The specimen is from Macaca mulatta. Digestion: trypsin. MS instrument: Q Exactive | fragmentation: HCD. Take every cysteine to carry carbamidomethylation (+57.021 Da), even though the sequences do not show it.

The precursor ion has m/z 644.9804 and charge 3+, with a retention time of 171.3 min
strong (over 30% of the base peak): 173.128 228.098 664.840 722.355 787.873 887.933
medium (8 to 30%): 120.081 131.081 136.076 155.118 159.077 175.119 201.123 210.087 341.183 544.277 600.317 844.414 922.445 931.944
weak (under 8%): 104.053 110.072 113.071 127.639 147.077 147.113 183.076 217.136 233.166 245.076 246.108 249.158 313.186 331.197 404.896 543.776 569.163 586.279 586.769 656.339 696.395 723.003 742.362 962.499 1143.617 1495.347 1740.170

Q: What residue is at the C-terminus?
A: Residue: arginine (R).

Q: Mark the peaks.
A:
- y1, 175.119
- y5, 696.395
- y8++, 543.776
- y9++, 600.317
- y10++, 664.840
- y11++, 722.355
- y12++, 787.873
- y13++, 844.414
- y14++, 887.933
- b2, 159.077
- b3, 246.108
- y7-NH3, 922.445
- b3-H2O, 228.098
- b4-H2O, 341.183
- a2, 131.081
- internal SI-CO, 173.128
- internal SI, 201.123
- internal DE, 245.076
- imm(M), 104.053
- imm(F), 120.081

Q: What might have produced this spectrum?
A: ASSIMDELFQDRFFAR (prob. 99%)

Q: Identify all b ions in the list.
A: b2 and b3.

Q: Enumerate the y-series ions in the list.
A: y1, y5, y8, y9, y10, y11, y12, y13 and y14.